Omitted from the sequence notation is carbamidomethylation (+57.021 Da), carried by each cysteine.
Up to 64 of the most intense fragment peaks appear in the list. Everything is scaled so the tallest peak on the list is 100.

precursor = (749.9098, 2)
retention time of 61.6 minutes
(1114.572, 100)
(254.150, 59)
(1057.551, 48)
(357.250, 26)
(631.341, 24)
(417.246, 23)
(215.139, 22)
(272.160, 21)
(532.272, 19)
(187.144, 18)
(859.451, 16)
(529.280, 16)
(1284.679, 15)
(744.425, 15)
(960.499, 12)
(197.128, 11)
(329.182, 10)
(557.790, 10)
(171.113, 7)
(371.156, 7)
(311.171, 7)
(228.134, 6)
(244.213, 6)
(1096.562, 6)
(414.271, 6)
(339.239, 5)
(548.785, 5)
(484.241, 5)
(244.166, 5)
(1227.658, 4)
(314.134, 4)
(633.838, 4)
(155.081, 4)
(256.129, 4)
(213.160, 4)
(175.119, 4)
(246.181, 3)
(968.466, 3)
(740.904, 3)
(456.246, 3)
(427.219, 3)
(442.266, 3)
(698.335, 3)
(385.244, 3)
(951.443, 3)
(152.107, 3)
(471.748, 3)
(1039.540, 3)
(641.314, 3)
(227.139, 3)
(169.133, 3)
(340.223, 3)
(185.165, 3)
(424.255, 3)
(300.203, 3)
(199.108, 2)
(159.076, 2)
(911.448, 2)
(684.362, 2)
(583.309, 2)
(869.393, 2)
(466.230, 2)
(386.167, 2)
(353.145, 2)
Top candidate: LTGIGPTDIVDGNVK [confident]
Modifications: none | Calculated mass: 1497.8039 Da | Intensity explained: 90% | Measured neutral mass: 1497.805 Da | Stretches of unproven order: L1-T2, G12-N13, V14-K15
Explained peaks: 1114.572 [y11] | 254.150 [b3-H2O] | 1057.551 [y10] | 357.250 [a4] | 631.341 [y6] | 417.246 [y4] | 215.139 [b2] | 272.160 [b3] | 532.272 [y5] | 187.144 [a2] | 859.451 [y8] | 529.280 [y10^2+] | 1284.679 [y13] | 744.425 [y7] | 960.499 [y9] | 197.128 [b2-H2O] | 329.182 [TGIG internal] | 557.790 [y11^2+] | 171.113 [GI internal] | 371.156 [GPTD internal] | 228.134 [GIG internal] | 1096.562 [y11-H2O] | 414.271 [a5] | 548.785 [y11-H2O^2+] | 244.166 [a3] | 1227.658 [y12] | 314.134 [PTD internal] | 633.838 [y13-H2O^2+] | 155.081 [GP internal] | 256.129 [GPT internal] | 213.160 [IV internal] | 246.181 [y2] | 740.904 [parent-H2O^2+] | 427.219 [PTDI internal] | 442.266 [b5] | 385.244 [b4] | 471.748 [y9-H2O^2+] | 1039.540 [y10-H2O] | 641.314 [PTDIVD internal] | 185.165 [IV-CO internal] | 424.255 [b5-H2O] | 199.108 [PT internal] | 159.076 [TG internal] | 684.362 [y14-H2O^2+] | 386.167 [VDGN internal]

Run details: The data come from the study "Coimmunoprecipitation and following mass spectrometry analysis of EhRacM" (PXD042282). organism=Entamoeba histolytica HM-1:IMSS. The sample: strain: HM-1:IMSS; material: trophozoites; genotype: HA-EhRacM overexpression; treatment: DSP crosslinking; medium: BIS medium; extract: anti-HA co-immunoprecipitation eluate. Protease used: trypsin. The mass spectrometer used for acquisition was Orbitrap Fusion Lumos.